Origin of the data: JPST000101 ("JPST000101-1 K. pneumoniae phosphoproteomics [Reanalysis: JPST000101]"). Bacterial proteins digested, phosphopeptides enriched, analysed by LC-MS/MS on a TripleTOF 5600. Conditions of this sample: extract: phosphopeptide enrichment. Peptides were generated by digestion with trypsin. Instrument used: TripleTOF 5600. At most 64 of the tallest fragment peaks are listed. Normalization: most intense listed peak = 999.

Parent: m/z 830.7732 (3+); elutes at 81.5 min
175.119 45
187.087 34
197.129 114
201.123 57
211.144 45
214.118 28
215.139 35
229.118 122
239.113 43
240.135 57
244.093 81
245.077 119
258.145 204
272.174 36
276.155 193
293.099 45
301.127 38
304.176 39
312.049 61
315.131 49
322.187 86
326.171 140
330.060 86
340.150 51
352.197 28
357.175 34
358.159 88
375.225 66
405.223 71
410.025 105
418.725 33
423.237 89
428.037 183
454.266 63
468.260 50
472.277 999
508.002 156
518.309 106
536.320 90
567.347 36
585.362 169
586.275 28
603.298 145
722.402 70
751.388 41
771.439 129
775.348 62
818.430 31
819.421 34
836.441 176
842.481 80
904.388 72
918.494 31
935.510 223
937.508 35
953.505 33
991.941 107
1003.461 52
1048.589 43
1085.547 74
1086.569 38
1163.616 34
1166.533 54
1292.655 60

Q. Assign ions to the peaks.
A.
276.155,y2
375.225,y3
472.277,y4
585.362,y5
771.439,y6
842.481,y7
1085.547,y9
322.187,b3
423.237,b4
536.320,b5
722.402,b6
836.441,b7
418.725,b7++
935.510,b8
468.260,b8++
1048.589,b9
1163.616,b10
1292.655,b11
258.145,y2-H2O
454.266,y4-H2O
567.347,y5-H2O
953.505,y8-NH3
304.176,b3-H2O
405.223,b4-H2O
518.309,b5-H2O
818.430,b7-H2O
819.421,b7-NH3
918.494,b8-NH3
197.129,int PV
201.123,int LD-CO
211.144,int LP
214.118,int NV
215.139,int TL
229.118,int LD
239.113,int HT
244.093,int DQ
245.077,int DE
301.127,int WN
315.131,int DQA
326.171,int PVE
340.150,int LDE-H2O
352.197,int IHT
357.175,int LDQ
358.159,int LDE

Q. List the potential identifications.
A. AIHTLWNVLDELDQAWLPVEK (99%)

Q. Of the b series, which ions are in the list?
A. b3, b4, b5, b6, b7, b8, b9, b10 and b11.

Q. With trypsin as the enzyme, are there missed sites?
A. It has none.